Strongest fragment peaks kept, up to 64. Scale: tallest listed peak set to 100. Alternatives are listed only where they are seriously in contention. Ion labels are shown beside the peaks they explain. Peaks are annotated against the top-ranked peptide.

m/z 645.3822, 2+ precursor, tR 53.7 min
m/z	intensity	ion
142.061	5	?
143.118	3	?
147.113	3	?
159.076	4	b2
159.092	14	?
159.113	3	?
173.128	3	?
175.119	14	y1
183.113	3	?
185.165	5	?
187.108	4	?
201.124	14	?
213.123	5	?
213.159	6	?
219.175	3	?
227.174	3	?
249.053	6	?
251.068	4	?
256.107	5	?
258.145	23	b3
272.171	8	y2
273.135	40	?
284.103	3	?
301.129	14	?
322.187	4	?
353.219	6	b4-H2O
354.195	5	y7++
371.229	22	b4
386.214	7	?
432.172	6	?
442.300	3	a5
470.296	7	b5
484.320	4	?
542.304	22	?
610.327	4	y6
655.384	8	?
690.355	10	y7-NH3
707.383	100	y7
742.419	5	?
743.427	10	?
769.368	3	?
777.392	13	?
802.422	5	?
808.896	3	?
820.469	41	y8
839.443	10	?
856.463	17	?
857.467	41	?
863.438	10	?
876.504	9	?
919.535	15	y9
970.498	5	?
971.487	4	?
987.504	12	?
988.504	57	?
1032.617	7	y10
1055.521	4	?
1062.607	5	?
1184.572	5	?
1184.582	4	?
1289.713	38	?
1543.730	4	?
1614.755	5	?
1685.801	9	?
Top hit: SAVLVLPPSPGPR
Confidence: firm
Runners-up: none
Modifications: none
Chemical formula: C59H100N16O16
Calculated monoisotopic mass: 1288.7503 Da
Mass error: -0.4 ppm
From protein: PDZ and LIM domain protein 2 (PDLIM2, Q96JY6)
Protein positions: 189-201
Specificity: one end was not made by the enzyme
Stretches of unproven order: S1-A2, P8-G11

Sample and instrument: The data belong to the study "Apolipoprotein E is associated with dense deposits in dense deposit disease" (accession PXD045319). Sample origin: Homo sapiens. Conditions of this sample: material: laser-microdissected glomeruli (FFPE kidney biopsy); clinical group: C3 glomerulonephritis. Peptides were generated by digestion with trypsin.